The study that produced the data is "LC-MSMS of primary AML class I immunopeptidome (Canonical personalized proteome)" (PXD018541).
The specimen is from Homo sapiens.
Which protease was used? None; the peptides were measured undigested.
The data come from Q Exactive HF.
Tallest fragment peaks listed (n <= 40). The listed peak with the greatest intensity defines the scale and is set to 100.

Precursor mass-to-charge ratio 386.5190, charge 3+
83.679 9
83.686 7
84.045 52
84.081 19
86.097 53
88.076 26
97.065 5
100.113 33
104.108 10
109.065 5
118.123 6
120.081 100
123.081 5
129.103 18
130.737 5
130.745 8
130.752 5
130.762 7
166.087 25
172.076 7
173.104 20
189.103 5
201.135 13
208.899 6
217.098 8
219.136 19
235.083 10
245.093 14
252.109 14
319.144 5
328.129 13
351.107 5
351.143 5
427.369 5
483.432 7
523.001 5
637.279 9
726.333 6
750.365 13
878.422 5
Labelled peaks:
y1+ 166.087
b2+ 252.109
b5+ 637.279
b5++ 319.144
b6+ 750.365
b7+ 878.422
b2-NH3+ 235.083
imm(Q-NH3) 84.045
imm(L/I) 86.097
imm(F) 120.081
Match: NHNRDLQNF (0.99)
Mods: none | Molecular formula: C48H72N18O16 | Precursor error: -1.9 ppm | Intensity explained: 48% | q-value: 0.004 | Order not fixed by the main ion series: N1-H2, N3-D5